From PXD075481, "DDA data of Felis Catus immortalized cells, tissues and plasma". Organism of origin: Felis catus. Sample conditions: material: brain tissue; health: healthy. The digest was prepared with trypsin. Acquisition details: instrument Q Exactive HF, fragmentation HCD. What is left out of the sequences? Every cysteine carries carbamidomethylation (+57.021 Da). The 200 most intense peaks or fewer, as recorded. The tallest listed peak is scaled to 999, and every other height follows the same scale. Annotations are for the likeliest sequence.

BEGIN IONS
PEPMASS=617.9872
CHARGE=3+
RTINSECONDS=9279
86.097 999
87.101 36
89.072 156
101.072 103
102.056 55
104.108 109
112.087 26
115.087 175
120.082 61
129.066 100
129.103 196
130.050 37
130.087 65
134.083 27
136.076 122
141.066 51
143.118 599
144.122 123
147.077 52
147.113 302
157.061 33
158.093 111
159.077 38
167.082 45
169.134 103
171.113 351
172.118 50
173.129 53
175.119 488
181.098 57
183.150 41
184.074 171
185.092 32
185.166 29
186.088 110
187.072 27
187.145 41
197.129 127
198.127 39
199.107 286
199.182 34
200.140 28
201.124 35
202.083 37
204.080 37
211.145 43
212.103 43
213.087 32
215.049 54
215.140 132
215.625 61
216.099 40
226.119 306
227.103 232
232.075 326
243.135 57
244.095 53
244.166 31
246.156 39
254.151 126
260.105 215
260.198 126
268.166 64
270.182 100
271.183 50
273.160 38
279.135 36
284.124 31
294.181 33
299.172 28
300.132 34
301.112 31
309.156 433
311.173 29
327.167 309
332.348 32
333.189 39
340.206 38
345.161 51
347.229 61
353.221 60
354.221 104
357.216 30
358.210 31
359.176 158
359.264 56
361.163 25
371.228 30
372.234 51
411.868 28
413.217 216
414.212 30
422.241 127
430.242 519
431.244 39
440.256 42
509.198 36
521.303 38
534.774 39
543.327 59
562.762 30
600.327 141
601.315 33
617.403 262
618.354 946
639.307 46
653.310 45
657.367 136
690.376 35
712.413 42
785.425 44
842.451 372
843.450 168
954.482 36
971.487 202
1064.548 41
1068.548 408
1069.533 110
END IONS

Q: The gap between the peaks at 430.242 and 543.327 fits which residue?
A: The difference is 113.085, which corresponds to leucine or isoleucine (L/I), residue mass 113.084.

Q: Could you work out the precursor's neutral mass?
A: 1850.940 Da, the result of (m/z minus 1.00728) times 3.

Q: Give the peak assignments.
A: 175.119 -> y1 +R; 246.156 -> y2 +A; 333.189 -> y3 +S; 430.242 -> y4 +P; 215.625 -> y4(2+); 543.327 -> y5 +L; 657.367 -> y6 +N; 785.425 -> y8 +GA; 842.451 -> y9 +G; 971.487 -> y10 +E; 1068.548 -> y11 +P; 534.774 -> y11(2+); 232.075 -> b2 +AC; 345.161 -> b3 +L; 158.093 -> y1-NH3; 413.217 -> y4-NH3; 653.310 -> b6-H2O; 204.080 -> a2; 186.088 -> int(GGA); 244.095 -> int(EGG); 284.124 -> int(PEG); 299.172 -> int(ANL); 300.132 -> int(GGAN); 309.156 -> int(PQT-H2O); 327.167 -> int(PQT); 86.097 -> imm(L/I); 101.072 -> imm(Q); 102.056 -> imm(E); 112.087 -> imm(R-NH3); 87.101 -> imm(L/I)+i; 431.244 -> y4+i; 843.450 -> y9+i

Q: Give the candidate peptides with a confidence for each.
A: ACLPQTLPEGGANLPSAR (near certain)

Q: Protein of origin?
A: Mitochondrial fission factor (MFF, A0ABI7ZZE7), residues 208 to 225.